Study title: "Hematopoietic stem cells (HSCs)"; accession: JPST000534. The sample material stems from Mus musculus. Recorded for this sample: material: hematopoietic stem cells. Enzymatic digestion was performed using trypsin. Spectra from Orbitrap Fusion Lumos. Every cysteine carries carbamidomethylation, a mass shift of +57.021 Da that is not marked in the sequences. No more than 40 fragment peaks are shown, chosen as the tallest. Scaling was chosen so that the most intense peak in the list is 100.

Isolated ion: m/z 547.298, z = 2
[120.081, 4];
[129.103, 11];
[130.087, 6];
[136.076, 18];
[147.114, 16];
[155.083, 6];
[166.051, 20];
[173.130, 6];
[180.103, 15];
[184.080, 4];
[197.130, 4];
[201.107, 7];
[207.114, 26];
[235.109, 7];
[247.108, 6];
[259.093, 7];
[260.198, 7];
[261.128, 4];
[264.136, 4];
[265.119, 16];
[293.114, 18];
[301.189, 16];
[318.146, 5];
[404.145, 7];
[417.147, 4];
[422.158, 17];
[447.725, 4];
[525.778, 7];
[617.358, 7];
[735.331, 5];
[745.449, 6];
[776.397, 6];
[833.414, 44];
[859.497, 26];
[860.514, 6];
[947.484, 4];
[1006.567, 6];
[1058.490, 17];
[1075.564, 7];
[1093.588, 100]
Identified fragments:
147.11  y1 +K
260.20  y2 +L
617.36  y5 +EEV
745.45  y6 +K
859.50  y7 +N
1006.57  y8 +F
235.11  b2 +SF
735.33  b6
947.48  b8 +VL
129.10  y1-H2O
130.09  y1-NH3
207.11  a2
1093.59  p
120.08  immonium F
Best match: SFNKEEVLK - confident
Modified residues: none
Calculated monoisotopic mass: 1092.5815 Da
Cleavages seen: 7 of 8
Species: Mus musculus
Precursor neutral mass: 1092.581 Da